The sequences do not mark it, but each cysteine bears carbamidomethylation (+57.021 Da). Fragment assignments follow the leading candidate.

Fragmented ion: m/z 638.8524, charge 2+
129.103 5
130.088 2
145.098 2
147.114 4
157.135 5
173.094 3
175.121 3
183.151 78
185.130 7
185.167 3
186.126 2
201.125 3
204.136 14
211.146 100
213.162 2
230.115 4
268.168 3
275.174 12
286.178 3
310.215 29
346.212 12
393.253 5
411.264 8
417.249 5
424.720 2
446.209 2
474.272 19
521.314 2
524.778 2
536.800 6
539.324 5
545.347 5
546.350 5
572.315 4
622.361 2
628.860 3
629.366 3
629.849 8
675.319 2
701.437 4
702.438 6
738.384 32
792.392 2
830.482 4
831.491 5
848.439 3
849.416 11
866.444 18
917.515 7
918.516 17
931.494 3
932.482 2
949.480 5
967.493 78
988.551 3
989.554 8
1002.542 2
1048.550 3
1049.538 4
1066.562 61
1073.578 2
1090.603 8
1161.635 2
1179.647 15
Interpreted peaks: y1 +K (147.114), y2 +G (204.136), y3 +A (275.174), y4 +A (346.212), y5 +A (417.249), y6 +G (474.272), y8 +TY (738.384), y9 +Q (866.444), y10 +T (967.493), y11 +V (1066.562), y12 +L (1179.647), b2 +PL (211.146), b3 +V (310.215), b4 +T (411.264), b5 +Q (539.324), b9 (931.494), b10 +A (1002.542), b11 +A (1073.578), y1-H2O (129.103), y1-NH3 (130.088), y2-H2O (186.126), y9-H2O (848.439), y9-NH3 (849.416), y9-H2O 2+ (424.720), y10-H2O (949.480), y11-H2O (1048.550), y11-NH3 (1049.538), y11-H2O 2+ (524.778), y12-H2O (1161.635), b4-H2O (393.253), b5-H2O (521.314), b6-H2O (622.361), a2 (183.151), precursor-H2O 2+ (629.849), int. LV-CO (185.167), int. VT (201.125), int. LV (213.162), int. TQ (230.115)
Plausible peptides:
#1 PLVTQTYGAAAGK - 99%
Formula: C57H93N15O18; Error: +6.2 ppm; Source protein: WD repeat domain phosphoinositide-interacting protein 2 (WIPI2, Q9Y4P8); Taxon: Homo sapiens; Stretches of unproven order: T6-Y7

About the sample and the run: Origin (species): Homo sapiens. Peptides were fragmented with HCD.